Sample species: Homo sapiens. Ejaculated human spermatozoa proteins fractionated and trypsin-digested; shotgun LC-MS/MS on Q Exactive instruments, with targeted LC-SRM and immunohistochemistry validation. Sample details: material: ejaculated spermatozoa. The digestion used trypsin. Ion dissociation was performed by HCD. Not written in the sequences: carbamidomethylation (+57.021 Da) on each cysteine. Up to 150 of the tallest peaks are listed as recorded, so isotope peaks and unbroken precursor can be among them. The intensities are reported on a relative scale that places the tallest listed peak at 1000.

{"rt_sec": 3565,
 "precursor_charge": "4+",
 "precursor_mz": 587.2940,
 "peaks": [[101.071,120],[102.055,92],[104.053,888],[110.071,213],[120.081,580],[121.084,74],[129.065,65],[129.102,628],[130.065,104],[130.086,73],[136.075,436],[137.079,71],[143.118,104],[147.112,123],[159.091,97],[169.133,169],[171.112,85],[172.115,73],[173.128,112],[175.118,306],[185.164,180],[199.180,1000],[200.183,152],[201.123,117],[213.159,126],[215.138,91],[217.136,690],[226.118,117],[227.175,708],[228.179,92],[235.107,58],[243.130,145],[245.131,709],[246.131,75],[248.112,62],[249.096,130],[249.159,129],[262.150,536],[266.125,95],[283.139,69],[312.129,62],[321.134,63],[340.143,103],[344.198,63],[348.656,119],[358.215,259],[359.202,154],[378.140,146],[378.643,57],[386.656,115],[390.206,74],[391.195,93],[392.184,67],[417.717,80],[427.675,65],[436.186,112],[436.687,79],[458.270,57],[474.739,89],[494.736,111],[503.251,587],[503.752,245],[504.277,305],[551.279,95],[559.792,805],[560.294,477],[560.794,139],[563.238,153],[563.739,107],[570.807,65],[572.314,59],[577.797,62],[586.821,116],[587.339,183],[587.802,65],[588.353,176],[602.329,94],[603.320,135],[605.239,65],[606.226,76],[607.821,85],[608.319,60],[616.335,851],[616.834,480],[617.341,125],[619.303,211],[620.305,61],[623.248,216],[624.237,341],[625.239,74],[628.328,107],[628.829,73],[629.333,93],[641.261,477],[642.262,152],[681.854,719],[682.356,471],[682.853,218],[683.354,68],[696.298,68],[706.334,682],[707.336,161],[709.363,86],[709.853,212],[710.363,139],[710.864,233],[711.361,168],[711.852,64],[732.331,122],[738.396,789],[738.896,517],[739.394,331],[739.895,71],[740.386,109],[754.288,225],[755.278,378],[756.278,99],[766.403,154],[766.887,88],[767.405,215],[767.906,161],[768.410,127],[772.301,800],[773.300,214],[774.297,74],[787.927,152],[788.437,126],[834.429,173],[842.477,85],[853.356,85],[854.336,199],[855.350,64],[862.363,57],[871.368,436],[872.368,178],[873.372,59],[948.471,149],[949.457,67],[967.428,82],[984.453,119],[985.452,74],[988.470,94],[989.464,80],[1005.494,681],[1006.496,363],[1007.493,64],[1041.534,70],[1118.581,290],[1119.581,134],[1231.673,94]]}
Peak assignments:
101.071: a1
102.055: Imm-E
104.053: Imm-M
110.071: Imm-H
143.118: internal-IG-CO
171.112: internal-IG
175.118: y1
185.164: internal-VI-CO
199.180: internal-LI-CO
200.183: internal-LI-CO iso1
213.159: internal-VI
217.136: internal-IM-CO
227.175: internal-LI
228.179: internal-LI iso1
245.131: internal-IM
248.112: b2-H2O
249.096: b2-NH3
262.150: y2
266.125: b2
312.129: b6-H2O 2+
321.134: b6 2+
344.198: internal-MVI
358.215: internal-IML
378.140: b7-NH3 2+
378.643: b7-NH3 2+ iso1
386.656: b7 2+
391.195: y3
417.717: y7 2+
427.675: b8-NH3 2+
436.186: b8 2+
436.687: b8 2+ iso1
474.739: y8 2+
494.736: y9-NH3 2+
503.251: y9 2+
503.752: y9 2+ iso1
504.277: y4
551.279: y10-NH3 2+
559.792: y10 2+
560.294: y10 2+ iso1
560.794: y10 2+ iso2
607.821: y11-NH3 2+
608.319: y11-NH3 2+ iso1
616.335: y11 2+
616.834: y11 2+ iso1
617.341: y11 2+ iso2
619.303: y5
620.305: y5 iso1
623.248: b6-H2O
624.237: b6-NH3
625.239: b6-NH3 iso1
641.261: b6
642.262: b6 iso1
681.854: y12 2+
682.356: y12 2+ iso1
682.853: y12 2+ iso2
683.354: y12 2+ iso3
706.334: y6
707.336: y6 iso1
738.396: y13 2+
738.896: y13 2+ iso1
739.394: y13 2+ iso2
739.895: y13 2+ iso3
754.288: b7-H2O
755.278: b7-NH3
756.278: b7-NH3 iso1
772.301: b7
773.300: b7 iso1
774.297: b7 iso2
787.927: y14 2+
834.429: y7
853.356: b8-H2O
854.336: b8-NH3
871.368: b8
872.368: b8 iso1
873.372: b8 iso2
948.471: y8
967.428: b9-NH3
984.453: b9
985.452: b9 iso1
988.470: y9-NH3
1005.494: y9
1006.496: y9 iso1
1007.493: y9 iso2
1118.581: y10
1119.581: y10 iso1
Sequences that fit:
* QHSSSNMVIMLIGNKSDLESR (99%)
Calculated monoisotopic mass: 2345.1468 Da
Intensity explained: 73%
Bonds covered: 16 of 20
Protein's organism: Homo sapiens
Stretches of unproven order: Q1-H2, S3-N6